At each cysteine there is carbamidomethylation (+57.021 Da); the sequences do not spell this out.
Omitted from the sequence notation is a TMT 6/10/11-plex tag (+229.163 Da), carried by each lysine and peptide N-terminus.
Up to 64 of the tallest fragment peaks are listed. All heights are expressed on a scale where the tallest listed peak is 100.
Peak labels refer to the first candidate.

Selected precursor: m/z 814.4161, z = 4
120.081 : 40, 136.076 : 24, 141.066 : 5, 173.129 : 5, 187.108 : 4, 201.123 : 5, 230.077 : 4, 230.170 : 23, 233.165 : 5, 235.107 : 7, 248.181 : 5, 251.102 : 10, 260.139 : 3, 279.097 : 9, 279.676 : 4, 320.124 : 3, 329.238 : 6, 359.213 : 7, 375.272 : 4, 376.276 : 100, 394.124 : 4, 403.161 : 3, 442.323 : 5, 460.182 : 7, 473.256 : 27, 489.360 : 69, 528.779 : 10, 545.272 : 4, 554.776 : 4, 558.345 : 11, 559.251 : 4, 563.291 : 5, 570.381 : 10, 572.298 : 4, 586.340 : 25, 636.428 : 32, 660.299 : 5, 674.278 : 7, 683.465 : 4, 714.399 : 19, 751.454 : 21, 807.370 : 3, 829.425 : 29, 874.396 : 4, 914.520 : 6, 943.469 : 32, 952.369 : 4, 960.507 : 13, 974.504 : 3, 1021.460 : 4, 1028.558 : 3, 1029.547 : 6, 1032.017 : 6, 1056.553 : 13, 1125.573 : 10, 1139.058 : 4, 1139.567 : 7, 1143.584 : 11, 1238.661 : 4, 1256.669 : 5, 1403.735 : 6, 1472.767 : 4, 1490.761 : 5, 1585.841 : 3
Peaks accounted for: 120.081: Imm-F | 136.076: Imm-Y | 173.129: IS-CO internal | 201.123: IS internal | 230.077: DN internal | 230.170: whole tag | 235.107: FS internal | 251.102: DY-CO internal | 279.097: DY internal | 320.124: GFD internal | 359.213: b1 | 376.276: y1 | 394.124: DYD internal | 473.256: b2 | 489.360: y2 | 558.345: a3 | 586.340: b3 | 636.428: y3 | 714.399: b4 | 751.454: y4 | 829.425: b5 | 914.520: y5 | 943.469: b6 | 1028.558: a7 | 1029.547: y6 | 1056.553: b7 | 1125.573: b8-H2O | 1143.584: b8 | 1238.661: b9-H2O | 1256.669: b9 | 1403.735: b10 | 1472.767: b11-H2O | 1490.761: b11 | 1585.841: b12-H2O
Proposed peptides:
#1 ENIQDNISLFSLGM(ox)GFDVDYDFLK (near certain, 99%)
Molecular formula: C142[13C]8H226N30[15N]2O46S
Intensity explained: 79%
Cleavages seen: 17 of 23
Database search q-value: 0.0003
Organism: Homo sapiens
Measured neutral mass: 3253.635 Da

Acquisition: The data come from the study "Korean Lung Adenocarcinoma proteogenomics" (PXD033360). The sample was prepared from Homo sapiens. Conditions of this sample: material: lung tissue; clinical group: never-smoker lung adenocarcinoma without EGFR or ALK alteration; extract: tryptic peptides, high-pH reversed-phase fraction, global proteome; fraction: 23. Peptides were generated by digestion with trypsin. Which instrument and fragmentation? Q Exactive and HCD.